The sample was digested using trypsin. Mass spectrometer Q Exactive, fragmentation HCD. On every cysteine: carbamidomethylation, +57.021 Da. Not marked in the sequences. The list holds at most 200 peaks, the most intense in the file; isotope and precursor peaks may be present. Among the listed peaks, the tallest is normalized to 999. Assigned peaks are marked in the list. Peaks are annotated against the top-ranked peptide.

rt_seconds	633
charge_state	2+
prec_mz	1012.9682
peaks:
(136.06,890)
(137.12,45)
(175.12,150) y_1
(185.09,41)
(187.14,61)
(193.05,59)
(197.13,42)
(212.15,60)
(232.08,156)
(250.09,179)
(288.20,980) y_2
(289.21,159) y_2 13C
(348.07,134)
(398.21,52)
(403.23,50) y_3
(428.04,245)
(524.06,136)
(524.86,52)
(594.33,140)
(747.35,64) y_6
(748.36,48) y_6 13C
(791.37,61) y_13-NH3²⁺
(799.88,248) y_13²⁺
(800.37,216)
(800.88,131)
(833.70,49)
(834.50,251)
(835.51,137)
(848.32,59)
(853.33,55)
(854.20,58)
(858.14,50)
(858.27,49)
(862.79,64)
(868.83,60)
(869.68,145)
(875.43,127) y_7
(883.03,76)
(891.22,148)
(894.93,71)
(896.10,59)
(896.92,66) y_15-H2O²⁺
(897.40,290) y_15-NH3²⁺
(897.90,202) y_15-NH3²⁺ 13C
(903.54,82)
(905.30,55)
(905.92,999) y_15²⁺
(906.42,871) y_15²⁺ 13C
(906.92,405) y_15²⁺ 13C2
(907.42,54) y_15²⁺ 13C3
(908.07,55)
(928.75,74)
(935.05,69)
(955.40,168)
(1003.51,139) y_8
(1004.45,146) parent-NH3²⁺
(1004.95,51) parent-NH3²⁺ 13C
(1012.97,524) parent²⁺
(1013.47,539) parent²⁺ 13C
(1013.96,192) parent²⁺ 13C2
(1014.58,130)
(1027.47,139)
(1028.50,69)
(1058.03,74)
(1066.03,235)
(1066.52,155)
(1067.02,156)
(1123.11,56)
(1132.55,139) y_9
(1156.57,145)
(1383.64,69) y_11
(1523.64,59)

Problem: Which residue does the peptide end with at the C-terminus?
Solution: Arginine, R.

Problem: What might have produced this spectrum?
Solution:
  VDPDSQNHEKQESQDLR (secure)

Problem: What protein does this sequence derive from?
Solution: Isoform 4 of Nucleolar and spindle-associated protein 1 (NUSAP1, Q9BXS6-4), residues 97 to 113.

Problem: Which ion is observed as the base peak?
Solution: Assignment for m/z 905.92: y_15²⁺, i.e. the last 15 residues (PDSQNHEKQESQDLR), charge 2+.